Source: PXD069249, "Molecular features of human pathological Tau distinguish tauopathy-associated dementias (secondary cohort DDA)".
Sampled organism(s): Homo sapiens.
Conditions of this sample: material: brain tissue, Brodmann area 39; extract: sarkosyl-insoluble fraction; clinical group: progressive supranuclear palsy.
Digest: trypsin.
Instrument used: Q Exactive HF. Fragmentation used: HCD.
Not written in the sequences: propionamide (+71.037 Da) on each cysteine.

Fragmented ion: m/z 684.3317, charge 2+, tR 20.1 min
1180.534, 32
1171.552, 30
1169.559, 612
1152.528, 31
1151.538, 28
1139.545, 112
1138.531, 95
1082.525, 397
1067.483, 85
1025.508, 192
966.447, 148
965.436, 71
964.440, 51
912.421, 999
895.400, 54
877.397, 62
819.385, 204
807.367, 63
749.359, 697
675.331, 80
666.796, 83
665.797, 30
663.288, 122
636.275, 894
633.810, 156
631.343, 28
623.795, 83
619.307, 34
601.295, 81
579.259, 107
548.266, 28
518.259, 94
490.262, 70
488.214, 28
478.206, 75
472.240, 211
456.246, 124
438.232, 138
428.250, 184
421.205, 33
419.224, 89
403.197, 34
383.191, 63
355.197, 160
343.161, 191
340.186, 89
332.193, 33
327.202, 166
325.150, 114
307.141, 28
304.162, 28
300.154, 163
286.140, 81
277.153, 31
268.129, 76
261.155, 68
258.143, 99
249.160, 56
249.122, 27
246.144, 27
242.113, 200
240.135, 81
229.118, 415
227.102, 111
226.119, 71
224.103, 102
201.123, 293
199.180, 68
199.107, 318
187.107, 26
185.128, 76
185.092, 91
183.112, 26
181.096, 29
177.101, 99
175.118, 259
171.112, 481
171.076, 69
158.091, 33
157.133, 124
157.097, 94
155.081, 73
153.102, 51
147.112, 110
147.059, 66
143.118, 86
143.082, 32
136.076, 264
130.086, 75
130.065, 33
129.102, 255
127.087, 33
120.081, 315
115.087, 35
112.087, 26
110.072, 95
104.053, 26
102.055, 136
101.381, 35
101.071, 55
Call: TPSGLYLGTCER, 0.90
Monoisotopic mass: 1366.6551 Da | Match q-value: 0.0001 | From protein: Basement membrane-specific heparan sulfate proteoglycan core protein (HSPG2, P98160) | Measured neutral mass: 1366.649 Da | Stretches of unproven order: none
Ion assignments: Imm-E at 102.055; Imm-R-NH3 at 112.087; Imm-Y at 136.076; internal-PS-CO at 157.097; y1-NH3 at 158.091; a2 at 171.112; y1 at 175.118; b2-H2O at 181.096; internal-PS at 185.092; b2 at 199.107; internal-PSG-H2O at 224.103; internal-PSG at 242.113; internal-LY-CO at 249.160; a3 at 258.143; b3-H2O at 268.129; internal-LY at 277.153; b3 at 286.140; y2 at 304.162; b4-H2O at 325.150; b4 at 343.161; internal-PSGL at 355.197; internal-SGLY at 421.205; a5 at 428.250; b5-H2O at 438.232; b5 at 456.246; y3 at 478.206; internal-PSGLY at 518.259; y4 at 579.259; b6-H2O at 601.295; b6 at 619.307; internal-PSGLYL at 631.343; y11^2+ at 633.810; y5 at 636.275; prec-H2O^2+ at 675.331; y6 at 749.359; y7-NH3 at 895.400; y7 at 912.421; y8 at 1025.508; y9 at 1082.525; y10-H2O at 1151.538; y10-NH3 at 1152.528; y10 at 1169.559